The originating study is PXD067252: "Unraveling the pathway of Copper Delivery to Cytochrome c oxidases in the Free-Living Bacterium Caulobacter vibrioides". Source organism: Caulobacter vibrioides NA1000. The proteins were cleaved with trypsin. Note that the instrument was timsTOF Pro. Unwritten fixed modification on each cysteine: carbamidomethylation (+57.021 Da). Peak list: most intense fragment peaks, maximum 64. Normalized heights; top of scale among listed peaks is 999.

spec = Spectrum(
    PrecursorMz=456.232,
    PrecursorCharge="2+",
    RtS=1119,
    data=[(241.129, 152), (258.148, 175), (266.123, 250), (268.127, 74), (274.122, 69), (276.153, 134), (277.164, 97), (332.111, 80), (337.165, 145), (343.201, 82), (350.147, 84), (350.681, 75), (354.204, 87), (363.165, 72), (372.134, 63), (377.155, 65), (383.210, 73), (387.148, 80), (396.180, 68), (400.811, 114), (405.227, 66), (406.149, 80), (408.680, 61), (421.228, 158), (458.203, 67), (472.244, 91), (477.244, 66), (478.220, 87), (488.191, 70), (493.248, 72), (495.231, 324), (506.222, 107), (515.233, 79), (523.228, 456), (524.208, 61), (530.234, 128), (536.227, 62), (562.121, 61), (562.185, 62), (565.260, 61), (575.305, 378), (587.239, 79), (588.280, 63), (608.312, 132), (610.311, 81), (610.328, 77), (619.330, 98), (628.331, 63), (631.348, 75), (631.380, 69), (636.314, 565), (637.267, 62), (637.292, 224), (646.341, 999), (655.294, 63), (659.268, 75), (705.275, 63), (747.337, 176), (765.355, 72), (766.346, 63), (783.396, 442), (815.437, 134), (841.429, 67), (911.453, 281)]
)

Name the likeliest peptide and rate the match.
AGHAGEIEK (confidence 99%)

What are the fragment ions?
258.148 = y2-H2O; 266.123 = b3; 276.153 = y2; 337.165 = b4; 495.231 = a6; 523.228 = b6; 575.305 = y5; 608.312 = a7; 628.331 = y6-H2O; 636.314 = b7; 646.341 = y6; 747.337 = b8-H2O; 765.355 = b8; 783.396 = y7

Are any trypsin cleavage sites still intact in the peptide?
Zero.

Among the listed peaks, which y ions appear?
y2, y5, y6 and y7.